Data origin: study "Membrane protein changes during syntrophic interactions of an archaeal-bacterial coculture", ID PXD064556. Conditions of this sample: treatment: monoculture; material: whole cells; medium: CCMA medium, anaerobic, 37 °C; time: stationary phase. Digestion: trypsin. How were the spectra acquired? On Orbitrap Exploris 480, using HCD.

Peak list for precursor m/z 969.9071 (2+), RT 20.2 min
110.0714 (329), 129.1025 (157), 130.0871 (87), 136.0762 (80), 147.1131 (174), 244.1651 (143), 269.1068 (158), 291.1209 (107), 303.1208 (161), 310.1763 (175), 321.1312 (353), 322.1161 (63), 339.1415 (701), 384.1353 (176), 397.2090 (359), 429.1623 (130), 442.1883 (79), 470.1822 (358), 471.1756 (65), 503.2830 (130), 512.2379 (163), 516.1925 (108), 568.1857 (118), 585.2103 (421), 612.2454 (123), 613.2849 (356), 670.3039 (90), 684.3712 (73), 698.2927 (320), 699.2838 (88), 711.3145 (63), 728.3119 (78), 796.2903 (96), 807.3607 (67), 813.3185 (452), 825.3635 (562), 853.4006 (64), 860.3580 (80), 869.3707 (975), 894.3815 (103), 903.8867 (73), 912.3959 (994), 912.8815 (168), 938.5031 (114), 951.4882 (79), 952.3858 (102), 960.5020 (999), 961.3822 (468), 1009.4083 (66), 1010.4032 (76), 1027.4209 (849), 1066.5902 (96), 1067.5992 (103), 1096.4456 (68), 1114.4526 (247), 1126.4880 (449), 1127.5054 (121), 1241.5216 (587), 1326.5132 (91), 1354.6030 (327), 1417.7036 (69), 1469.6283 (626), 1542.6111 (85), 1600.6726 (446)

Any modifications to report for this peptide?
No reportable modification.

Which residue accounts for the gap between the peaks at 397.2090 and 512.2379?
The separation is 115.0289, consistent with aspartate (D) at residue mass 115.0269.

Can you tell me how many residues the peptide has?
Residues: 17.

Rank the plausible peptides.
NSHMDLDVDSPDTDSYK (99%)

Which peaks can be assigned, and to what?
[(147.11, "y1+"), (310.18, "y2+"), (397.21, "y3+"), (512.24, "y4+"), (613.28, "y5+"), (728.31, "y6+"), (825.36, "y7+"), (1126.49, "y10+"), (1241.52, "y11+"), (1354.60, "y12+"), (1469.63, "y13+"), (1600.67, "y14+"), (869.37, "y15++"), (912.88, "y16++"), (339.14, "b3+"), (470.18, "b4+"), (585.21, "b5+"), (698.29, "b6+"), (813.32, "b7+"), (912.40, "b8+"), (1027.42, "b9+"), (1114.45, "b10+"), (1542.61, "b14+"), (129.10, "y1-H2O+"), (130.09, "y1-NH3+"), (807.36, "y7-H2O+"), (860.36, "y15-H2O++"), (903.89, "y16-H2O++"), (321.13, "b3-H2O+"), (322.12, "b3-NH3+"), (568.19, "b5-NH3+"), (796.29, "b7-NH3+"), (894.38, "b8-H2O+"), (1009.41, "b9-H2O+"), (1096.45, "b10-H2O+"), (442.19, "a4+"), (670.30, "a6+"), (961.38, "parent-NH3++"), (269.11, "int. HM"), (384.14, "int. HMD"), (429.16, "int. PDTD"), (516.19, "int. PDTDS"), (110.07, "immonium H"), (136.08, "immonium Y"), (1010.40, "b9-H2O+ M+1")]